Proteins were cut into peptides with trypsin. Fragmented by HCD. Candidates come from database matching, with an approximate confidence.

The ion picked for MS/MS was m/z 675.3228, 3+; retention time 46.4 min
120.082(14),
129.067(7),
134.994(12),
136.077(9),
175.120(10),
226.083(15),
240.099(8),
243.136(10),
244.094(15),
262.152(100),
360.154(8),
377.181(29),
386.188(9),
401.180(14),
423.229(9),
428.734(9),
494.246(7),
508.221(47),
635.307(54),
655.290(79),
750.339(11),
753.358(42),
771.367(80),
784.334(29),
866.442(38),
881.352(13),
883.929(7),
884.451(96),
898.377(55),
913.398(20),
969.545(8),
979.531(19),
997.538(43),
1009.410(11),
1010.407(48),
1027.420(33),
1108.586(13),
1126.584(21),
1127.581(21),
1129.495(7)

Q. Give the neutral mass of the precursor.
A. Result 2022.947 Da; calc: (m/z − 1.00728) × 3.

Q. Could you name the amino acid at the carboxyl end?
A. Arginine [R].

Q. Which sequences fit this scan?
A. EQIREDILENQ(deam)FMDSR - 98%

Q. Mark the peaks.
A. 120.082 is imm. F, 175.120 is y1+, 226.083 is internal-EN-H2O, 240.099 is b2-H2O+, 243.136 is internal-LE, 244.094 is internal-EN, 262.152 is y2+, 360.154 is y3-NH3+, 377.181 is y3+, 386.188 is b6++, 401.180 is internal-RED, 508.221 is y4+, 655.290 is y5+, 753.358 is b6-H2O+, 771.367 is b6+, 784.334 is y6+, 866.442 is b7-H2O+, 881.352 is y7-NH3+, 883.929 is y14++, 884.451 is b7+, 898.377 is y7+, 969.545 is a8+, 979.531 is b8-H2O+, 997.538 is b8+, 1009.410 is y8-H2O+, 1027.420 is y8+, 1126.584 is b9+, 1127.581 is b9+ isotope

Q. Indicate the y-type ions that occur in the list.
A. y1, y2, y3, y4, y5, y6, y7, y8 and y14.